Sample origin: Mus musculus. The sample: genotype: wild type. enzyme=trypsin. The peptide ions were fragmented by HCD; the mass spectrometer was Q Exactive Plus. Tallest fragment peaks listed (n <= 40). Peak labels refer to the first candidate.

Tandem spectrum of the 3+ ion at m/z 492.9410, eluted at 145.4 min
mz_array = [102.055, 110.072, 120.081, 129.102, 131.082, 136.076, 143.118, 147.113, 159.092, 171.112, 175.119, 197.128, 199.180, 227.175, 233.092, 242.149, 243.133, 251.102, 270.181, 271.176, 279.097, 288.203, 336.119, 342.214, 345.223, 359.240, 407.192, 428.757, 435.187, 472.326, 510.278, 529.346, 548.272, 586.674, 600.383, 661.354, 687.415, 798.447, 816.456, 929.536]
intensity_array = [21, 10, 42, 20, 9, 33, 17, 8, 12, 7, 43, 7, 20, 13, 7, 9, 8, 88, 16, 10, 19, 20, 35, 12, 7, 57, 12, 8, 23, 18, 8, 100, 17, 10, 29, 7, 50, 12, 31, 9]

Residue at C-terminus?
R, arginine.

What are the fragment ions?
102.055 [imm. E], 136.076 [imm. Y], 143.118 [internal GI-CO], 171.112 [internal GI], 175.119 [y1+], 199.180 [internal LL-CO], 227.175 [internal LL], 242.149 [internal AGI], 243.133 [internal LE], 251.102 [a2+], 270.181 [internal GVL], 271.176 [y2-NH3+], 279.097 [b2+], 288.203 [y2+], 336.119 [b3+], 342.214 [y3-NH3+], 359.240 [y3+], 407.192 [a4+], 435.187 [b4+], 472.326 [y4+], 529.346 [y5+], 548.272 [b5+], 600.383 [y6+], 661.354 [b6+], 687.415 [y7+], 798.447 [y8-H2O+], 816.456 [y8+], 929.536 [y9+]

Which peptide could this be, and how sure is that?
DYGVLLESAGIALR 0.99